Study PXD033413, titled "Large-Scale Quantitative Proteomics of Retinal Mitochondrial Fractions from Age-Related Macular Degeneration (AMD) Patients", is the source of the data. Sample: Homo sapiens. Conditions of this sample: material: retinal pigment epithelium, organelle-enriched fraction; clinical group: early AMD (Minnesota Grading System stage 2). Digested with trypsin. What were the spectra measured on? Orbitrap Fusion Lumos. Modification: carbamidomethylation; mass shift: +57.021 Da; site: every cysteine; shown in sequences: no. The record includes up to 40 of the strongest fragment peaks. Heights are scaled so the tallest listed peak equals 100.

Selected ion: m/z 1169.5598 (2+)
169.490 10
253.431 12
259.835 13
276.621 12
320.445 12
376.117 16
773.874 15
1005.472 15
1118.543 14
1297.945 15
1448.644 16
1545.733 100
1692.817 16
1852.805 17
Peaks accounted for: 1005.472 -> y9+ | 1118.543 -> y10+ | 1545.733 -> y14+ | 1692.817 -> y15+ | 1852.805 -> y16+
Hits:
#1 SVLSVCFPGCLLTSGEAEQQR, 90%
Elemental formula: C98H160N28O34S2
Mass error: -1.8 ppm
Cleavages seen: 5 of 20
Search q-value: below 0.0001
From protein: Guanine nucleotide-binding protein subunit alpha-13 (GNA13, Q14344)
Taxon: Homo sapiens
Precursor neutral mass: 2337.105 Da